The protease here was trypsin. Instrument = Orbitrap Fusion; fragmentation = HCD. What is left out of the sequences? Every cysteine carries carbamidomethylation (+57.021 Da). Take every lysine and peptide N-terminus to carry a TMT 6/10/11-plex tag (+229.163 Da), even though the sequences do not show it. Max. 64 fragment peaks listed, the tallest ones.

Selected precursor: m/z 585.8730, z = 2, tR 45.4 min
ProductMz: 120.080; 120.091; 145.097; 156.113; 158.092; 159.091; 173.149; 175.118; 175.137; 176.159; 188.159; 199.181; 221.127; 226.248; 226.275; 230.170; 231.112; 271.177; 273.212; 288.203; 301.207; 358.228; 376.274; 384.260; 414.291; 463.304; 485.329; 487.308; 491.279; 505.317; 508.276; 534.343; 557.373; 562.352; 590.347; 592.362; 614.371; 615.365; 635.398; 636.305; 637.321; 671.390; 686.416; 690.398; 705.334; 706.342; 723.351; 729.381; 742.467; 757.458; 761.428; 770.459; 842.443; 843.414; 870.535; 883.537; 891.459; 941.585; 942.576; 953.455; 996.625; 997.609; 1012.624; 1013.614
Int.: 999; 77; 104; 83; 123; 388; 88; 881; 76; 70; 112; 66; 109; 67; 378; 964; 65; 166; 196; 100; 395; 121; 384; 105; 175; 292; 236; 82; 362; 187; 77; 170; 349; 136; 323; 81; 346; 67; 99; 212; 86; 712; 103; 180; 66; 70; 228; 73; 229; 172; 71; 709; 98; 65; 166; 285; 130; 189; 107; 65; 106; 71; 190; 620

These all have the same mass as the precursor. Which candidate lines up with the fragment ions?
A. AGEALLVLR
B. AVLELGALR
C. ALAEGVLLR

C: ALAEGVLLR. How many b and y ions match? 8 for A, 6 for B and 14 for C.

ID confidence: 0.99
Annotated peaks: y1-NH3 = 158.092; y1 = 175.118; cleaved tag = 230.170; y2-NH3 = 271.177; a1 = 273.212; y2 = 288.203; b1 = 301.207; y3-NH3 = 384.260; b2 = 414.291; b3 = 485.329; y5 = 557.373; b4 = 614.371; b5 = 671.390; y6 = 686.416; a6 = 742.467; y7 = 757.458; b6 = 770.459; y8 = 870.535; b7 = 883.537; b8 = 996.625